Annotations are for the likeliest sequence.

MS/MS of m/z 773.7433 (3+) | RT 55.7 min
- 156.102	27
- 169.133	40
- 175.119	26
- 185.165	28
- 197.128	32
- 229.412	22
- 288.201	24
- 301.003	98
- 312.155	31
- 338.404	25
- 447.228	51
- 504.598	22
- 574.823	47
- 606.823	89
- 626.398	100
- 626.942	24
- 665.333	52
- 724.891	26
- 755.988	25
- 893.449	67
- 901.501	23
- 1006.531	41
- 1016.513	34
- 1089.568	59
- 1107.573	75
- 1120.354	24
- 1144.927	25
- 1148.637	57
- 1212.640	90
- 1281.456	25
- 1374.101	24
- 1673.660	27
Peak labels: y1 = 175.119, y2 = 288.201, y5 = 626.398, y7 = 901.501, y8 = 1016.513, y10 = 1212.640, y10²⁺ = 606.823, b6 = 665.333, b8 = 893.449, b8²⁺ = 447.228, b9 = 1006.531, b10 = 1107.573, y10-CH4SO = 1148.637, y10-CH4SO²⁺ = 574.823, b10-H2O = 1089.568, PV-CO internal = 169.133, PV internal = 197.128, PVD internal = 312.155
First choice: TAQHNILDLTPVDQM[Oxidation]PIQLR, 90%
Mods: oxidation on M15; Chemical formula: C100H167N29O32S; Calculated mass: 2318.2053 Da; Explained intensity: 69%; Cleavages seen: 9 of 19; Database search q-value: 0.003; From protein: Vitellogenin-1-like (LOC113214411, A0A9C6XBK8); Observed mass: 2318.208 Da; Peptide ends: one end was not made by the enzyme; Order not fixed by the main ion series: T1-I6, L7-D8, P11-V12, Q14-M15, P16-Q18

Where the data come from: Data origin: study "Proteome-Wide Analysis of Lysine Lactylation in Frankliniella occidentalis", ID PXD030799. The sample was taken from Frankliniella sp. BIOUG14947-G11. The sample: material: whole insect; extract: anti-lactyllysine immunoaffinity enrichment. The protease used was trypsin. Which instrument and fragmentation? Q Exactive HF and HCD.